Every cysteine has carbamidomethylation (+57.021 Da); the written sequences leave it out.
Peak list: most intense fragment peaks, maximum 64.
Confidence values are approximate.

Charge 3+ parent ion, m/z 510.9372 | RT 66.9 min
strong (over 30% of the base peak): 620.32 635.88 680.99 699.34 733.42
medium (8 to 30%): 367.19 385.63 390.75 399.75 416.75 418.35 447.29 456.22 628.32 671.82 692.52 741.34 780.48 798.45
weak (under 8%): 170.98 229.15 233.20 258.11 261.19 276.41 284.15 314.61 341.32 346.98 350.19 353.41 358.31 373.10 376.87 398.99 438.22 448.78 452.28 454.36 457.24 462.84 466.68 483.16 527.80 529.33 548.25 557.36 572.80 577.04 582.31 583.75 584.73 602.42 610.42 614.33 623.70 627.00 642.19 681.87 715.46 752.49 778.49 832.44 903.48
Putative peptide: GLS(fo)TLQAVLDSAAEK, probability 70% or GLST(fo)LQAVLDSAAEK, probability 15%
Assigned peaks (top candidate):
418.35,y4
620.32,y6
733.42,y7
367.19,y7 2+
832.44,y8
416.75,y8 2+
903.48,y9
452.28,y9 2+
572.80,y11 2+
680.99,y13 2+
628.32,b6
699.34,b7
350.19,b7 2+
798.45,b8
399.75,b8 2+
456.22,b9 2+
671.82,y13-H2O 2+
780.48,b8-H2O
390.75,b8-H2O 2+
447.29,b9-H2O 2+

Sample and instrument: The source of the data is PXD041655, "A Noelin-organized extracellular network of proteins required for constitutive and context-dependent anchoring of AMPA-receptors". Species listed for the study: Mus musculus and Rattus norvegicus. The protease used was trypsin. The fragmentation method was CID. Fragment masses are of low resolution, good to about 0.5 m/z.